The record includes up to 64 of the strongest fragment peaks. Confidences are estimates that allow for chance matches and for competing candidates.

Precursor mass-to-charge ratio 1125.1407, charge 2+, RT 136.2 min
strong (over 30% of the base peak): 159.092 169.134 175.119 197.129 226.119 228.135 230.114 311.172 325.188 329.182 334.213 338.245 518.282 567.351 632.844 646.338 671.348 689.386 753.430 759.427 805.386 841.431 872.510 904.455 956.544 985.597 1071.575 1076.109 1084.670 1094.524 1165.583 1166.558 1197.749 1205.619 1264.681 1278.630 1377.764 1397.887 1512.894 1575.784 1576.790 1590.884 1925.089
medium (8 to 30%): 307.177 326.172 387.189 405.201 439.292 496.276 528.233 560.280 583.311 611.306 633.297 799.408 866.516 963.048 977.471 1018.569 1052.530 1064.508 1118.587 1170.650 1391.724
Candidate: VPQPDSLDSLIVLILQIEEK 99%
Modified residues: none; Calculated mass: 2248.2566 Da; Bonds covered: 11 of 19; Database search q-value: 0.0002; Source protein: Retrotransposon-like protein 1 (RTL1, A6NKG5); Location: 341-360
Fragment assignments:
* 405.201 = y(3)
* 518.282 = y(4)
* 646.338 = y(5)
* 759.427 = y(6)
* 872.510 = y(7)
* 985.597 = y(8)
* 1084.670 = y(9)
* 1197.749 = y(10)
* 1512.894 = y(13)
* 1925.089 = y(17)
* 963.048 = y(17)^2
* 197.129 = b(2)
* 325.188 = b(3)
* 1052.530 = b(10)
* 1264.681 = b(12)
* 1377.764 = b(13)
* 387.189 = y(3)-H2O
* 1018.569 = y(18)-NH3^2
* 307.177 = b(3)-H2O
* 169.134 = a(2)
* 528.233 = internal PDSLD

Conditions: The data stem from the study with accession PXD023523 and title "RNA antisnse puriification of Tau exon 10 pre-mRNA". This sample is of Homo sapiens origin. The sample: strain: SH-SY5Y; material: cells; genotype: stably expressing Tau minigene; treatment: Tau minigene pre-mRNA probe pull-down; extract: RNA antisense purification after UV crosslinking. Proteins were digested with trypsin. Run on Q Exactive HF, fragmented with HCD.